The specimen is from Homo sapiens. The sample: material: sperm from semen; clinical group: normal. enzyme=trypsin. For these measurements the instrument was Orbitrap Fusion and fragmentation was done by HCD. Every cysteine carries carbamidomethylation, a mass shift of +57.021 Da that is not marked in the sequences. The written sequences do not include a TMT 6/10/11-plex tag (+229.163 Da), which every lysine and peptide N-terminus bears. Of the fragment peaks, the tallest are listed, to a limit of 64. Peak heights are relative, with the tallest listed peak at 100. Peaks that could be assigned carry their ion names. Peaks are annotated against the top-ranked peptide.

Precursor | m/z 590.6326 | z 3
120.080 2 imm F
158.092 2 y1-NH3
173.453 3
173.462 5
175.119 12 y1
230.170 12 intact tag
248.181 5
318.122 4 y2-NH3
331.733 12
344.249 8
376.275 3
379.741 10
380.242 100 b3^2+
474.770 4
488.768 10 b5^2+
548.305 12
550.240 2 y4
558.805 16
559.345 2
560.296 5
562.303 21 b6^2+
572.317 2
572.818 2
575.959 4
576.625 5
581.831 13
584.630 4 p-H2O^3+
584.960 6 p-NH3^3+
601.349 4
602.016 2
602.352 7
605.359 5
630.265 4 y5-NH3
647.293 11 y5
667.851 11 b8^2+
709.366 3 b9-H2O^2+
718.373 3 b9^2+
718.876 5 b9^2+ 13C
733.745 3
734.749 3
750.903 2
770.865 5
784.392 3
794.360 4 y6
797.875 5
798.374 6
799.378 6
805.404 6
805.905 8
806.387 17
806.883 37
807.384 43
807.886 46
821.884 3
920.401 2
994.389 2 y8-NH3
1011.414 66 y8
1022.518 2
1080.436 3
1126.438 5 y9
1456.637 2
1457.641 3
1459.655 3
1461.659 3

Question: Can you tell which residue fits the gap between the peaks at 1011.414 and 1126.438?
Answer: Observed 115.024, residue mass 115.027, matched to asparagine (N) with deamidation.

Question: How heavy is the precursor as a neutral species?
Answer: 1768.876 Da. Working: subtract the proton mass 1.00728 from the m/z, then multiply by 3.

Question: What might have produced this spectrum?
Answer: GKN(+0.98)GCFPNTCR (0.99)

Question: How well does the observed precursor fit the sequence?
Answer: Calculated m/z: 590.6324; error: +0.3 ppm.

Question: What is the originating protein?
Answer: Serine/threonine-protein phosphatase with EF-hands 1 (PPEF1, O14829), residues 366 to 376.

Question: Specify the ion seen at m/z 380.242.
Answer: The m/z 380.242 peak is b3^2+, meaning the first 3 residues (GKN), charge 2+.

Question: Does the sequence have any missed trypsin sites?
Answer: Missed cleavage count: 1; located after K2.